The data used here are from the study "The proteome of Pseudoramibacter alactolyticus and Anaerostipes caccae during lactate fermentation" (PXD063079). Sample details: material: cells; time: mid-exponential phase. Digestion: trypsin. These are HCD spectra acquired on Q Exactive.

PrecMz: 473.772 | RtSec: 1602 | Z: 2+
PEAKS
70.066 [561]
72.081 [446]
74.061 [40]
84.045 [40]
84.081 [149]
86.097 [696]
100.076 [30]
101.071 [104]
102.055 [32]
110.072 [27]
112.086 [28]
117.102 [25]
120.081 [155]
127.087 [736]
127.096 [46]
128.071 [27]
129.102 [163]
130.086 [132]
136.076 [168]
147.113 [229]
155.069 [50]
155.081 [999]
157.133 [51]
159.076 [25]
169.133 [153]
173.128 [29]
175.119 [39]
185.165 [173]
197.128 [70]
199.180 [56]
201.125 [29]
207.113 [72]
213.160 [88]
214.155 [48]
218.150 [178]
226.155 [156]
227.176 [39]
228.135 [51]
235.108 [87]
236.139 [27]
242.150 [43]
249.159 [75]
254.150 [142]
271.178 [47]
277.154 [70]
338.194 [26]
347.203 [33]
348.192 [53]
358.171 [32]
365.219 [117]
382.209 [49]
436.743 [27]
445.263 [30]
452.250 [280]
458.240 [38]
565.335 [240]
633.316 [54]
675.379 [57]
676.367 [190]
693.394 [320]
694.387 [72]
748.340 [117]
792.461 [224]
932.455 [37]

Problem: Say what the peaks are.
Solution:
  70.066 imm(P)
  72.081 imm(V)
  84.045 imm(Q-NH3)
  84.081 imm(K-NH3)
  86.097 imm(L/I)
  101.071 imm(Q)
  120.081 imm(F)
  127.087 a2
  129.102 y1-H2O
  130.086 y1-NH3
  147.113 y1
  155.081 b2
  169.133 int. PV-CO
  197.128 int. PV
  201.125 y2-NH3
  207.113 int. SF-CO
  214.155 int. QI-CO
  218.150 y2
  226.155 a3
  228.135 int. VQ
  235.108 int. SF
  236.139 b3-H2O
  242.150 int. QI
  254.150 b3
  338.194 y6-H2O 2+
  347.203 y6 2+
  348.192 y3-NH3
  365.219 y3
  382.209 b4
  436.743 y8-NH3 2+
  445.263 y8 2+
  452.250 y4
  565.335 y5
  675.379 y6-H2O
  676.367 y6-NH3
  693.394 y6
  792.461 y7

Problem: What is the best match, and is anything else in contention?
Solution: GPVQISFAK
Est. probability: 0.99